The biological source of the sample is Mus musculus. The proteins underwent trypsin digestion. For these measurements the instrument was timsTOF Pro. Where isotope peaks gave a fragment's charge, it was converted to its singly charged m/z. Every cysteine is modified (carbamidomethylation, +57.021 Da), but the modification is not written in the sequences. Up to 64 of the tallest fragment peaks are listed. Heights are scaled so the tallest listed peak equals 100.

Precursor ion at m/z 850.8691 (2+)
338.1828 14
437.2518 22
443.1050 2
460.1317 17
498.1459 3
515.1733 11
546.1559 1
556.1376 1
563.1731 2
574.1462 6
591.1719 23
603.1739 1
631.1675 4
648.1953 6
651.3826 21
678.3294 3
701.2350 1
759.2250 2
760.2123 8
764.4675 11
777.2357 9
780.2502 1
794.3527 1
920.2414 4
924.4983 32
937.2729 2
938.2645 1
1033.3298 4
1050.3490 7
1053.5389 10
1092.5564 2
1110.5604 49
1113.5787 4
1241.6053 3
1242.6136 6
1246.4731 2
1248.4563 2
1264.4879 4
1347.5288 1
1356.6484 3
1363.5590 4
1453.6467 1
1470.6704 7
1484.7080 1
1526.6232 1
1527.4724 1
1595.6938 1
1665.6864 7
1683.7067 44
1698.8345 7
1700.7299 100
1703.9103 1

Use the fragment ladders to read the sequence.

The neutral mass is 1699.724 Da for the 2+ precursor at m/z 850.8691.

y series, C-terminal residue first, counted from water plus a proton (19.018):
y2 338.1828: +319.1650 = a gap (could be R + Y, in either order)
y3 437.2518: +99.0690 = V
y? 651.3826: +214.1308 = a gap (could be L/I + T, in either order)
y? 764.4675: +113.0849 = L/I
y? 924.4983: +160.0308 = C(+57.02)
y? 1053.5389: +129.0406 = E
y? 1110.5604: +57.0215 = G
y? 1241.6053: +131.0449 = M
y? 1470.6704: +229.0651 = a gap (could be D + N, in either order)
Intact peptide (MH+) less the final y ion: 230.06 = a gap consistent with D + D

b series, read from the N-terminus, starting from a proton (1.007):
b? 460.1317: +459.1244 = residues not identified by this step
b? 591.1719: +131.0402 = M
b? 648.1953: +57.0234 = G
b? 777.2357: +129.0404 = E
b? 937.2729: +160.0372 = C(+57.02)
b? 1050.3490: +113.0761 = L/I
b? 1264.4879: +214.1389 = a gap (could be L/I + T, in either order)
b? 1363.5590: +99.0711 = V
b? 1526.6232: +163.0642 = Y
Final b -> MH+ less water: 156.10 = R

These singly charged ions give only part of the sequence: {230.06}{229.0651}MGECL{214.1389}VYR. I and L are not distinguished.

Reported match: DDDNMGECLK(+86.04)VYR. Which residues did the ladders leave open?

DD weighs 230.054, for the gap of 230.06.
DN weighs 229.070, for the gap of 229.0651.
K(+86.04) weighs 214.132, for the gap of 214.1389.
The whole peptide comes to 1699.718 Da, against 1699.724 measured.

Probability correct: 0.90
Fragment annotation:
338.18: y2
437.25: y3
651.38: y4
764.47: y5
924.50: y6
1053.54: y7
1110.56: y8
1241.61: y9
678.33: y10²⁺
1470.67: y11
460.13: b4
591.17: b5
648.20: b6
777.24: b7
937.27: b8
1050.35: b9
1264.49: b10
1363.56: b11
1526.62: b12
1092.56: y8-H2O
1453.65: y11-NH3
443.11: b4-NH3
574.15: b5-NH3
631.17: b6-NH3
759.23: b7-H2O
760.21: b7-NH3
920.24: b8-NH3
1033.33: b9-NH3
1246.47: b10-H2O
563.17: a5
1700.73: p